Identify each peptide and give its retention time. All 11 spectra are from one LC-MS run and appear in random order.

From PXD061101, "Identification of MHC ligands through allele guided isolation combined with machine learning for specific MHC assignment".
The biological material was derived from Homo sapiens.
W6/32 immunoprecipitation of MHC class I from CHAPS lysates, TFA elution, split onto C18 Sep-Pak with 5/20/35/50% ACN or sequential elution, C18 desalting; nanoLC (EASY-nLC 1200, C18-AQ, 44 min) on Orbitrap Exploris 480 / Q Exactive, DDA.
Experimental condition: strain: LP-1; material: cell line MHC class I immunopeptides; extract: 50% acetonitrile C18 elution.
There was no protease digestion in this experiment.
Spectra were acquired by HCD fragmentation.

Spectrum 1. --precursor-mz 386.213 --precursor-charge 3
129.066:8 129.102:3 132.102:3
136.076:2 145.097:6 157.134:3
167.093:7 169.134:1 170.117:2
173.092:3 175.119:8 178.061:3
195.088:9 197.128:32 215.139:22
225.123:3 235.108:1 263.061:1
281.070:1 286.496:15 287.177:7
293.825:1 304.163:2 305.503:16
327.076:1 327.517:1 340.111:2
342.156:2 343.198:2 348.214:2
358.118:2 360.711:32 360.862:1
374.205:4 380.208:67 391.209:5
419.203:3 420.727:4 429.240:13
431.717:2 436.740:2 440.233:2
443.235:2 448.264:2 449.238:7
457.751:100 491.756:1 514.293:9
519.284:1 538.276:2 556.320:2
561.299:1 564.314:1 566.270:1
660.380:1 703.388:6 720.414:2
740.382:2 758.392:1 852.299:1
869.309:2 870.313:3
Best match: EIGHFLRER 99%
Fragment ions:
167.09 GH-CO internal
175.12 y1
195.09 GH internal
215.14 a2
225.12 b2-H2O
286.50 y6³⁺
287.18 y4²⁺
304.16 y2
305.50 y7³⁺
342.16 GHF internal
343.20 y8³⁺
360.71 y5²⁺
380.21 p-H2O³⁺
419.20 b4-H2O
420.73 y6-NH3²⁺
429.24 y6²⁺
443.24 y3-NH3
449.24 y7-NH3²⁺
457.75 y7²⁺
491.76 b8²⁺
514.29 y8²⁺
556.32 y4-NH3
566.27 b5-H2O
703.39 y5-NH3
720.41 y5
RT (min): 24.7

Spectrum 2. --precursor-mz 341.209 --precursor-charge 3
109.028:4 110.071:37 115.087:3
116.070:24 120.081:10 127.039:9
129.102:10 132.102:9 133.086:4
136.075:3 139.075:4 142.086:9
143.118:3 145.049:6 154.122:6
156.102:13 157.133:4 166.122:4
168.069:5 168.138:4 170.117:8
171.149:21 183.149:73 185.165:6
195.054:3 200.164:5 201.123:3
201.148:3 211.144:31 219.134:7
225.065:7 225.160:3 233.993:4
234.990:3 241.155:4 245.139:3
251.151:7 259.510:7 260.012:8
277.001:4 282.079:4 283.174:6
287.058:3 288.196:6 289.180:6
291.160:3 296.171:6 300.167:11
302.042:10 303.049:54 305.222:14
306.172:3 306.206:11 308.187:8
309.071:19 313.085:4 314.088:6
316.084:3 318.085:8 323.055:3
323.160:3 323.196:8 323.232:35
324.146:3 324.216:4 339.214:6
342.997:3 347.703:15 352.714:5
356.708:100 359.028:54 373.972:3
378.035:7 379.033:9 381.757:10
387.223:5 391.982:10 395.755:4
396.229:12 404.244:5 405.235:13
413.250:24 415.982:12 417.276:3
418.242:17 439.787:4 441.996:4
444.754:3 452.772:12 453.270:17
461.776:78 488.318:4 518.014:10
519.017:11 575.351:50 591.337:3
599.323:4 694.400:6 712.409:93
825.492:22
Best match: VPLHSRISL 99%
Fragment ions:
110.07 imm(H)
132.10 y1
201.12 y2-H2O
219.13 y2
308.19 y8³⁺
347.70 y6-H2O²⁺
356.71 y6²⁺
404.24 y7-H2O²⁺
413.25 y7²⁺
452.77 y8-H2O²⁺
461.78 y8²⁺
488.32 y4
575.35 y5
591.34 PLHSR internal
694.40 y6-H2O
712.41 y6
825.49 y7
RT (min): 36.6

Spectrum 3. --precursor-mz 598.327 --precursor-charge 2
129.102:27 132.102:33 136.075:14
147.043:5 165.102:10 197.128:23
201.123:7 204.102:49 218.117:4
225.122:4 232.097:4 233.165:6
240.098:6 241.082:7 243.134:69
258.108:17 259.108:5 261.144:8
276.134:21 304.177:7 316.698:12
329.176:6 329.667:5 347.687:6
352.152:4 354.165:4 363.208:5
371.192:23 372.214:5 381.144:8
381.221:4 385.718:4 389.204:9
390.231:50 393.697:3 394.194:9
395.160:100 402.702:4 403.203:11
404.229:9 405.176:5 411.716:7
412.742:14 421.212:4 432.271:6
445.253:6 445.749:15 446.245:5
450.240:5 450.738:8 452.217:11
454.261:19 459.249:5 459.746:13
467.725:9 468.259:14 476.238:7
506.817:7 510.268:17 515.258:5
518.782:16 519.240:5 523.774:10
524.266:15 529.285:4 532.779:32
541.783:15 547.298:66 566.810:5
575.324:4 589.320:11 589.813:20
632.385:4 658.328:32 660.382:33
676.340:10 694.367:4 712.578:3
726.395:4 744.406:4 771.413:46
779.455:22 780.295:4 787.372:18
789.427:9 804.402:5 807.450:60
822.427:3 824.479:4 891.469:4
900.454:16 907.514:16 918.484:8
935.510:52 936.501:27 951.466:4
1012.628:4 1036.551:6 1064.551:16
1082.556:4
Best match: RFKDIFQEI 99%
Fragment ions:
132.10 y1
243.13 y2-H2O
261.14 y2
304.18 b2
371.19 y3-H2O
389.20 y3
404.23 b6²⁺
405.18 FQE internal
432.27 b3
459.25 b7-H2O²⁺
459.75 b7-NH3²⁺
468.26 b7²⁺
519.24 y4-NH3
523.77 b8-H2O²⁺
524.27 b8-NH3²⁺
529.29 b4-H2O
532.78 b8²⁺
547.30 b4
589.32 p-H2O²⁺
589.81 p-NH3²⁺
632.39 a5
660.38 b5
779.46 a6
807.45 b6
907.51 a7
918.48 b7-NH3
935.51 b7
1036.55 a8
1064.55 b8
RT (min): 64.9

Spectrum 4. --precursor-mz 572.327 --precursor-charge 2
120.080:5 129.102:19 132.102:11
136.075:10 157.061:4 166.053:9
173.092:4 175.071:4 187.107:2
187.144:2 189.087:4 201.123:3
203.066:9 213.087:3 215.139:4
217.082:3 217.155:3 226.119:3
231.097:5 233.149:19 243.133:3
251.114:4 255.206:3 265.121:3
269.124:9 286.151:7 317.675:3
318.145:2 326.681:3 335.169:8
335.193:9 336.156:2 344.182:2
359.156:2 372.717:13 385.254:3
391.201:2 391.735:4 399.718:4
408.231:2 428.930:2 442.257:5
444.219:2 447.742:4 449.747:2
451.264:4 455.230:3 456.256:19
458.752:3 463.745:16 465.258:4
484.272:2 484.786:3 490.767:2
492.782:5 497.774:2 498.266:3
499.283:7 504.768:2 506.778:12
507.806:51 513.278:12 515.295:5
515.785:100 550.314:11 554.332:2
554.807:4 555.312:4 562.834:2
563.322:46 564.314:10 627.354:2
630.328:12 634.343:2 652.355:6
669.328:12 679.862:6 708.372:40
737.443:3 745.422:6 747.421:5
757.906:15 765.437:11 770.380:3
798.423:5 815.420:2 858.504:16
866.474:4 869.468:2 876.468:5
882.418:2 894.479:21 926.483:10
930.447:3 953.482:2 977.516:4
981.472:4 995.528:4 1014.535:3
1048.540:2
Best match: ERLNRLETL 99%
Fragment ions:
132.10 y1
215.14 y2-H2O
233.15 y2
269.12 b2-NH3
286.15 b2
326.68 b5-NH3²⁺
335.19 b5²⁺
344.18 y3-H2O
391.74 b6²⁺
447.74 b7-NH3²⁺
456.26 b7²⁺
497.77 b8-H2O²⁺
498.27 b8-NH3²⁺
506.78 b8²⁺
507.81 y8²⁺
513.28 b4
563.32 p-H2O²⁺
652.36 b5-NH3
745.42 y6
765.44 b6-NH3
858.50 y7
894.48 b7-NH3
995.53 b8-NH3
RT (min): 33.1

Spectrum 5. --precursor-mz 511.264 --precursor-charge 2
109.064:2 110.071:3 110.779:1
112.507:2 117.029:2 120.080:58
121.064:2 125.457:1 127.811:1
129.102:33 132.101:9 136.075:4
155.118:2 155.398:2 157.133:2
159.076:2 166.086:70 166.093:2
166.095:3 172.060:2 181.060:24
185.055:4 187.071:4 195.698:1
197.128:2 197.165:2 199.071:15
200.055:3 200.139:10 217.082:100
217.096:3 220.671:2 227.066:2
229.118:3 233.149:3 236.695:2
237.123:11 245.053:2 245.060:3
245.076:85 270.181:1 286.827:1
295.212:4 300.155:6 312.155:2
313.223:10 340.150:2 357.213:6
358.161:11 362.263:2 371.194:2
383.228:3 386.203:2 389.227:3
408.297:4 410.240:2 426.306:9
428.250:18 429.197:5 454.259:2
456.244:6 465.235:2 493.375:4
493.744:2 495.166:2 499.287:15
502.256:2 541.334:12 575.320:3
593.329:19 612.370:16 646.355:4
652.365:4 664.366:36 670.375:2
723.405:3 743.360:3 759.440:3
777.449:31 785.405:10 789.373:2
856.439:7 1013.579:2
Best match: DELAKLDAF 99%
Fragment ions:
120.08 imm(F)
159.08 DA-CO internal
166.09 y1
187.07 DA internal
200.14 AK internal
217.08 a2
227.07 b2-H2O
229.12 LD internal
237.12 y2
245.08 b2
300.16 LDA internal
313.22 LAK internal
340.15 b3-H2O
357.21 KLD internal
358.16 b3
389.23 y7²⁺
426.31 LAKL internal
428.25 AKLD internal
429.20 b4
465.24 y4
502.26 p-H2O²⁺
575.32 y5-H2O
593.33 y5
646.36 y6-H2O
652.37 b6-H2O
664.37 y6
670.38 b6
759.44 y7-H2O
777.45 y7
785.41 b7
856.44 b8
RT (min): 64.4

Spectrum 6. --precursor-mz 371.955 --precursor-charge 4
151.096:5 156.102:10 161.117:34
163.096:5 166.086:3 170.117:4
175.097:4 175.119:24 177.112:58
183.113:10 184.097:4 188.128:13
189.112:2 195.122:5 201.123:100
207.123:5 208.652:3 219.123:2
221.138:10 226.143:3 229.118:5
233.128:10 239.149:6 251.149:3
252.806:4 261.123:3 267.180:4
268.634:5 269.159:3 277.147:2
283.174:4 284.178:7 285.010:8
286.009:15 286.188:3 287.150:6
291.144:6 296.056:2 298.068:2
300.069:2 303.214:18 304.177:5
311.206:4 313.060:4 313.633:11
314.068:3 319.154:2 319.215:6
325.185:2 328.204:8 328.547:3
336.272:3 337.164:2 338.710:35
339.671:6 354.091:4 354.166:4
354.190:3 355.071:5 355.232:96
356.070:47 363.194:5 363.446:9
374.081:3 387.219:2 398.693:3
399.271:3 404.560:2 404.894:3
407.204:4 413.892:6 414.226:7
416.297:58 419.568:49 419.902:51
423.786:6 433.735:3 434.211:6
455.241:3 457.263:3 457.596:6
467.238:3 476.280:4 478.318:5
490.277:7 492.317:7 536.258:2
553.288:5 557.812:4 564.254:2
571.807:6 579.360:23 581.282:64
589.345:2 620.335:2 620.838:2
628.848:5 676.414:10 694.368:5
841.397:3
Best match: DLFRYNPYLKR 99%
Fragment ions:
175.12 y1
201.12 a2
208.65 y3²⁺
226.14 y5³⁺
229.12 b2
286.19 y2-NH3
303.21 y2
338.71 y5²⁺
387.22 y6-NH3²⁺
399.27 y3-NH3
416.30 y3
419.57 y9³⁺
419.90 y9³⁺ iso1
434.21 RYN internal
457.26 y10³⁺
467.24 FRY internal
579.36 y4
581.28 FRYN internal
620.34 y9-NH3²⁺
620.84 y9-NH3²⁺ iso1
628.85 y9²⁺
676.41 y5
RT (min): 51.4

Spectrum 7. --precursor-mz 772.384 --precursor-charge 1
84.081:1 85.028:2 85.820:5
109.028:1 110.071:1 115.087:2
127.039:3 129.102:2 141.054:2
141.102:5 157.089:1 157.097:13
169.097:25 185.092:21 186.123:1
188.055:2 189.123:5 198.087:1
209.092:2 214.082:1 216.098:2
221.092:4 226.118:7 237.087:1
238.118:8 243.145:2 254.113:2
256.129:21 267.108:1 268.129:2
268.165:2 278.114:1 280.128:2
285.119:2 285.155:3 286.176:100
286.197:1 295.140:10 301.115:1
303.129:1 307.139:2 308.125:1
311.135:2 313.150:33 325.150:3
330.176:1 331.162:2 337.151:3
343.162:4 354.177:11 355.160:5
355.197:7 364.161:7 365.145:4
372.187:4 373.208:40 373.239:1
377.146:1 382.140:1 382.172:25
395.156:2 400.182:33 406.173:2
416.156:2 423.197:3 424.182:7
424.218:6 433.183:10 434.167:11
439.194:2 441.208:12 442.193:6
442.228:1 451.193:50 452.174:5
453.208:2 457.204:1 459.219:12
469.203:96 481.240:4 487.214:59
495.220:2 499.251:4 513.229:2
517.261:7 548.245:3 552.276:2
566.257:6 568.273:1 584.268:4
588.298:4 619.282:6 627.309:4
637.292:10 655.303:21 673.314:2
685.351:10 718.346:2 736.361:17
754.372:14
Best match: SPAGSSPAV 99%
Fragment ions:
141.10 PA-CO internal
157.10 a2
169.10 PA internal
185.09 b2
189.12 y2
198.09 AGS-H2O internal
216.10 AGS internal
226.12 PAG internal
256.13 b3
268.17 y3-H2O
285.16 a4
286.18 y3
295.14 b4-H2O
303.13 AGSS internal
313.15 b4
343.16 SSPA internal
355.20 y4-H2O
372.19 a5
373.21 y4
382.17 b5-H2O
400.18 b5
442.23 y5-H2O
459.22 a6
469.20 b6-H2O
487.21 b6
499.25 y6-H2O
517.26 y6
566.26 b7-H2O
584.27 b7
588.30 y7
627.31 a8
637.29 b8-H2O
655.30 b8
685.35 y8
754.37 p-H2O
RT (min): 14.6

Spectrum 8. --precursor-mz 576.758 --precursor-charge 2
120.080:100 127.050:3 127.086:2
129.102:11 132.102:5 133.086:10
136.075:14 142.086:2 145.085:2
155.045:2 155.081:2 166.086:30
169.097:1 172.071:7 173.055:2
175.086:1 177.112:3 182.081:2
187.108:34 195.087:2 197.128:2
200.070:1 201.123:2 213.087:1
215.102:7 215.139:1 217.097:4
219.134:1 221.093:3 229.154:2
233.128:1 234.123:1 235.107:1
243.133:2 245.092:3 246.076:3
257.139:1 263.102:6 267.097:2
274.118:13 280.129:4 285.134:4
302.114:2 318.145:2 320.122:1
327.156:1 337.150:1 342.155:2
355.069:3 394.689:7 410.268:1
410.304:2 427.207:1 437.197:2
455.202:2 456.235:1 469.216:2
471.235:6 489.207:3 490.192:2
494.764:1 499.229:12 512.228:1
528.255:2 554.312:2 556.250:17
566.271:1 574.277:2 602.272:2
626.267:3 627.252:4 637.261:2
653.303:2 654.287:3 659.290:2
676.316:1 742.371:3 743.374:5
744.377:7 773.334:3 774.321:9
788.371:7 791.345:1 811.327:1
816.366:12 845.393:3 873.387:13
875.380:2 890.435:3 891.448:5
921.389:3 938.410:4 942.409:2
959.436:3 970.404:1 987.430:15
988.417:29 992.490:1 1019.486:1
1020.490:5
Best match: DVFHGPYGNF 99%
Fragment ions:
120.08 imm(F)
127.09 GP-CO internal
136.08 imm(Y)
155.08 GP internal
166.09 y1
172.07 GN internal
187.11 a2
195.09 HG internal
215.10 b2
221.09 YG internal
257.14 FH-CO internal
263.10 y2-NH3
280.13 y2
285.13 FH internal
318.15 GPY internal
320.12 y3-NH3
327.16 b6²⁺
337.15 y3
342.16 FHG internal
437.20 b8²⁺
455.20 HGPY internal
471.24 a4
499.23 b4
528.26 a5
556.25 b5
637.26 y6-NH3
653.30 b6
654.29 y6
774.32 y7-NH3
788.37 a7
791.35 y7
816.37 b7
845.39 a8
873.39 b8
921.39 y8-NH3
938.41 y8
959.44 a9
970.40 b9-NH3
987.43 b9
RT (min): 67.0

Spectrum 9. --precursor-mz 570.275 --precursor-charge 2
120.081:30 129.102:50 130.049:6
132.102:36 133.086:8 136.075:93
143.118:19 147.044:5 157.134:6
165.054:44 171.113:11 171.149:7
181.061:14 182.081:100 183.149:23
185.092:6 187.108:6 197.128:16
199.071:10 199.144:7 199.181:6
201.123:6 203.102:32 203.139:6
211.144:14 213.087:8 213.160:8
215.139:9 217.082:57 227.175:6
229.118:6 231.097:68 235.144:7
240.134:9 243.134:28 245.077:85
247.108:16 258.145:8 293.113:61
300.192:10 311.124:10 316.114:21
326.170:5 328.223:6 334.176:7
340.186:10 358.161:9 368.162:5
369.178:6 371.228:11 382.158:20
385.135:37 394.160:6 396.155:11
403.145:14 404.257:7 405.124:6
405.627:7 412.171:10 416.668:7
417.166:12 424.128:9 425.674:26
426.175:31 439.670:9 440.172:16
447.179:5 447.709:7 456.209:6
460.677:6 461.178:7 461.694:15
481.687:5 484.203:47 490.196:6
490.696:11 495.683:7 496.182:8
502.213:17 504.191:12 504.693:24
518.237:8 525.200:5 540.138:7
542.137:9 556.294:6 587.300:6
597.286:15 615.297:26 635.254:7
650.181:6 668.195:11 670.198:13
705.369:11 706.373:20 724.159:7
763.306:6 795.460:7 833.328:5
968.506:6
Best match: DEASVLITEY 99%
Fragment ions:
136.08 imm(Y)
182.08 y1
217.08 a2
240.13 ASV-H2O internal
245.08 b2
258.15 ASV internal
293.11 y2-H2O
300.19 SVL internal
311.12 y2
316.11 b3
328.22 LIT internal
371.23 ASVL internal
385.14 b4-H2O
394.16 y3-H2O
403.15 b4
412.17 y3
484.20 b5-H2O
502.21 b5
587.30 a6
597.29 b6-H2O
615.30 b6
RT (min): 70.6

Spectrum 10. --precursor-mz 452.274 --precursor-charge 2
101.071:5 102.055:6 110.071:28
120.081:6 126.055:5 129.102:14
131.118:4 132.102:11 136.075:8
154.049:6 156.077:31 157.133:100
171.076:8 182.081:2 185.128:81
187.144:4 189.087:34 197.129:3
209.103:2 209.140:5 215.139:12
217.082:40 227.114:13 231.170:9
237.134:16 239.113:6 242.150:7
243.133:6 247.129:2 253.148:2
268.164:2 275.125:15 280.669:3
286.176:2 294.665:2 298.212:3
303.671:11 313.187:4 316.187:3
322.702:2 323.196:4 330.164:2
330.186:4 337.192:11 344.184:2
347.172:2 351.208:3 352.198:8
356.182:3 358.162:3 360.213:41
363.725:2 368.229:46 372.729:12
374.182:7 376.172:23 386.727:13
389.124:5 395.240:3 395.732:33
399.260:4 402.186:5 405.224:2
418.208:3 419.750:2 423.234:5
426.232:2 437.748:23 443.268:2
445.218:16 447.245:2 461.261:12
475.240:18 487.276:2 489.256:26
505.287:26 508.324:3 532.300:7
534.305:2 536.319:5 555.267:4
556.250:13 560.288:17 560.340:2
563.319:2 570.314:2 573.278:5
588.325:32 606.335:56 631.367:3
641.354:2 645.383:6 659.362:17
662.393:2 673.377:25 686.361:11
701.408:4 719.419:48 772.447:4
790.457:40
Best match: LAITHHVL 99%
Fragment ions:
110.07 imm(H)
132.10 y1
157.13 a2
185.13 b2
187.14 IT-CO internal
197.13 IT-H2O internal
209.14 HV-CO internal
215.14 IT internal
231.17 y2
237.13 HV internal
239.11 TH internal
247.13 HH-CO internal
253.15 y4²⁺
268.16 AIT-H2O internal
275.13 HH internal
286.18 AIT internal
294.67 y5-H2O²⁺
298.21 b3
303.67 y5²⁺
337.19 b6²⁺
351.21 y6-H2O²⁺
352.20 ITH internal
358.16 THH-H2O internal
360.21 y6²⁺
368.23 y3
376.17 THH internal
386.73 b7²⁺
395.73 y7²⁺
399.26 b4
423.23 AITH internal
443.27 p-H2O²⁺
475.24 THHV internal
487.28 y4-H2O
489.26 ITHH internal
505.29 y4
508.32 a5
536.32 b5
588.33 y5-H2O
606.34 y5
645.38 a6
673.38 b6
701.41 y6-H2O
719.42 y6
772.45 b7
790.46 y7
RT (min): 31.9

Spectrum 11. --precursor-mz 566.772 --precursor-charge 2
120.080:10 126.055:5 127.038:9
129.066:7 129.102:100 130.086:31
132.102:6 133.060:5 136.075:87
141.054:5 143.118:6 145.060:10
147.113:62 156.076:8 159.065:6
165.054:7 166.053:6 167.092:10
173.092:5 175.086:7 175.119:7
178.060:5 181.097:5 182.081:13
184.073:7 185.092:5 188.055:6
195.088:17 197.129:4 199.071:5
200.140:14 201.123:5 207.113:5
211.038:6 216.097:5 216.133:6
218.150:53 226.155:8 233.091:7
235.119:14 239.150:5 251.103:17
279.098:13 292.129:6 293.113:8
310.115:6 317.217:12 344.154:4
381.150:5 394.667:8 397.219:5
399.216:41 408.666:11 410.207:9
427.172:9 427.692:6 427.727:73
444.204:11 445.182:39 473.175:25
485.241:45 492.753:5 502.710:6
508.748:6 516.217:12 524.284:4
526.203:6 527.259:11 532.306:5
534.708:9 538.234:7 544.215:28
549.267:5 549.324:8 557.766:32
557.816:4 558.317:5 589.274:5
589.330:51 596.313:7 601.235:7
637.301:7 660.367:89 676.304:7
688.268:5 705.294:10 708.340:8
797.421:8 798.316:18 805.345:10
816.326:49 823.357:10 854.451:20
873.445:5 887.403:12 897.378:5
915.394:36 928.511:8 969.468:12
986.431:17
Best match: YDGHAGSQVAK 99%
Fragment ions:
129.07 AG internal
129.10 y1-H2O
130.09 y1-NH3
136.08 imm(Y)
145.06 GS internal
147.11 y1
167.09 GH-CO internal
195.09 GH internal
200.14 y2-H2O
201.12 y2-NH3
216.10 SQ internal
218.15 y2
251.10 a2
279.10 b2
310.12 DGH internal
317.22 y3
344.15 AGSQ internal
381.15 DGHA internal
399.22 y8²⁺
408.67 b8²⁺
427.73 y9²⁺
445.18 a4
473.18 b4
485.24 y10²⁺
516.22 a5
526.20 b5-H2O
532.31 y5
544.22 b5
557.77 p-H2O²⁺
589.33 y6
601.24 b6
660.37 y7
688.27 b7
797.42 y8
798.32 b8-H2O
816.33 b8
854.45 y9
887.40 a9
897.38 b9-H2O
915.39 b9
969.47 y10
986.43 b10
RT (min): 12.2